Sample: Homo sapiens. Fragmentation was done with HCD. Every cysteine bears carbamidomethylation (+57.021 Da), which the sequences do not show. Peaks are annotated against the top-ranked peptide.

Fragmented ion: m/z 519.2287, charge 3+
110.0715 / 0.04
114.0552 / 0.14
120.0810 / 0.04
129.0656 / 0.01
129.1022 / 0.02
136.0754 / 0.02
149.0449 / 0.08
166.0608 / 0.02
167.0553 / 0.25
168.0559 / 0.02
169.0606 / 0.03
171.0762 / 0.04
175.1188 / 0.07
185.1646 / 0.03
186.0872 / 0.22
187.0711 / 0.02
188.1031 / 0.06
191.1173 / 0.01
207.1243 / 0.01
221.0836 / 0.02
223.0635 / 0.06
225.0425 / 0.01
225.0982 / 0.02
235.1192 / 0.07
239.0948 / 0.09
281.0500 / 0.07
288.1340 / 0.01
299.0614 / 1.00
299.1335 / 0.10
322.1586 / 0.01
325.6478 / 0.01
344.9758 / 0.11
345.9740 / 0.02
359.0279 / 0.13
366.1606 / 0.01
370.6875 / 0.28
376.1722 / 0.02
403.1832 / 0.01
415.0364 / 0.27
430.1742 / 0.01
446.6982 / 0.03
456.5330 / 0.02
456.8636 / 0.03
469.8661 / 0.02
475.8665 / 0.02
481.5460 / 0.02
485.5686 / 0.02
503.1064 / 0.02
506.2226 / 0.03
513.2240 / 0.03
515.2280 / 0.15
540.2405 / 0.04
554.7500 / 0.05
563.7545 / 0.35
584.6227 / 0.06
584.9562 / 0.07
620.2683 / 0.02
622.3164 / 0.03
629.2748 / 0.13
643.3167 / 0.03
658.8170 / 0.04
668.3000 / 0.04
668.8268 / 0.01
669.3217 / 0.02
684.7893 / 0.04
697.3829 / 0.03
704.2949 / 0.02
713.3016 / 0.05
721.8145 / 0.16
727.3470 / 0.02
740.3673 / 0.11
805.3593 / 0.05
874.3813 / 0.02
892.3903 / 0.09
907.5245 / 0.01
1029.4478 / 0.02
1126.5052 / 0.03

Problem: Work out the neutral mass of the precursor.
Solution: 1554.664 Da, obtained as 3 × (m/z − 1.00728).

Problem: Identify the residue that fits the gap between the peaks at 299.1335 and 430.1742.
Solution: Gap 131.0407: methionine (M), residue mass 131.0405.

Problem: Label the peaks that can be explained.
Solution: 175.1188: y1 +R | 540.2405: y4 +YSD | 668.3000: y5 +Q | 805.3593: y6 +H | 403.1832: y6++ | 892.3903: y7 +S | 446.6982: y7++ | 1029.4478: y8 +H | 515.2280: y8++ | 1126.5052: y9 +P | 563.7545: y9++ | 629.2748: y10++ +M | 721.8145: y12++ +GQ | 481.5460: y12+++ | 114.0552: b1 +[Acetyl]-A | 171.0762: b2 +G | 299.1335: b3 +Q | 430.1742: b4 +M | 325.6478: y5-H2O++ | 874.3813: y7-H2O | 506.2226: y8-H2O++ | 554.7500: y9-H2O++ | 620.2683: y10-H2O++ | 684.7893: y11-NH3++ | 713.3016: y12-NH3++ | 513.2240: precursor-H2O+++ | 366.1606: int. MPH | 110.0715: immonium H | 136.0754: immonium Y

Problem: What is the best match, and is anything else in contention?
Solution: [Acetyl]-AGQMPHSHQYSDR
Certainty: 99%